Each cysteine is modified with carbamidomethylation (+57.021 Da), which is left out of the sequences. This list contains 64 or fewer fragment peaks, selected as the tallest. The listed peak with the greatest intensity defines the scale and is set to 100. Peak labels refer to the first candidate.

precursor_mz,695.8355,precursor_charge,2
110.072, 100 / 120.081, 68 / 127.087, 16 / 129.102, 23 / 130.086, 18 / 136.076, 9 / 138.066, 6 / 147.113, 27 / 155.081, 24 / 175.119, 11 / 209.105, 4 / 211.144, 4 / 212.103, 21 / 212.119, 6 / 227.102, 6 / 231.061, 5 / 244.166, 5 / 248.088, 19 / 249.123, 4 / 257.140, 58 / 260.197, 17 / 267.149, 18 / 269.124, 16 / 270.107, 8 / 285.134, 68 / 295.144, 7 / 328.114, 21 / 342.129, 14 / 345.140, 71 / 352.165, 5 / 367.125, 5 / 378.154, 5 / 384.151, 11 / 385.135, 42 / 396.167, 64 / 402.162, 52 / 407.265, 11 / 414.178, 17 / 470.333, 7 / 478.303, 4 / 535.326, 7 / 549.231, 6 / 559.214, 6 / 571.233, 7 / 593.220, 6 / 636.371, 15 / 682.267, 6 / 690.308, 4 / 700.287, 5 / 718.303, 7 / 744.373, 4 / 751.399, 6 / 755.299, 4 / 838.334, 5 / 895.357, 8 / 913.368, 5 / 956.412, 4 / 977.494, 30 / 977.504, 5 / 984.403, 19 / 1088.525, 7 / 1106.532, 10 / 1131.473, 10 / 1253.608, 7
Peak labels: 147.113 -> y1 +K | 260.197 -> y2 +L | 407.265 -> y3 +F | 478.303 -> y4 +A | 535.326 -> y5 +G | 636.371 -> y6 +T | 751.399 -> y7 +D | 977.494 -> y9 +PE | 1106.532 -> y10 +E | 1253.608 -> y11 +F | 285.134 -> b2 +HF | 414.178 -> b3 +E | 755.299 -> b6 +PED | 378.154 -> b6²⁺ | 913.368 -> b8 +TG | 984.403 -> b9 +A | 1131.473 -> b10 +F | 129.102 -> y1-H2O | 130.086 -> y1-NH3 | 1088.525 -> y10-H2O | 396.167 -> b3-H2O | 838.334 -> b7-H2O | 895.357 -> b8-H2O | 257.140 -> a2 | 956.412 -> a9 | 227.102 -> int EP | 342.129 -> int PED | 345.140 -> int DTGA | 571.233 -> int PEDTGA | 110.072 -> imm(H) | 120.081 -> imm(F)
Ranked matches:
1. HFEPEDTGAFLK: 0.99
Modified residues: none; Bond coverage: 10 of 11; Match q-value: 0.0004; Observed mass: 1389.656 Da; Order not shown by the fragments: P4-E5

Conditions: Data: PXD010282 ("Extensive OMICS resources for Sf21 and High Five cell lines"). The study's record names Spodoptera frugiperda and Trichoplusia ni. Sample conditions: strain: Sf21; material: cells; extract: tryptic peptides, high pH reversed-phase prefractionated; method: MaxQuant Andromeda peak list, HCD FTMS. Proteins were proteolysed with trypsin. Processing: isotope clusters collapsed and converted to charge 1; other peaks left as measured.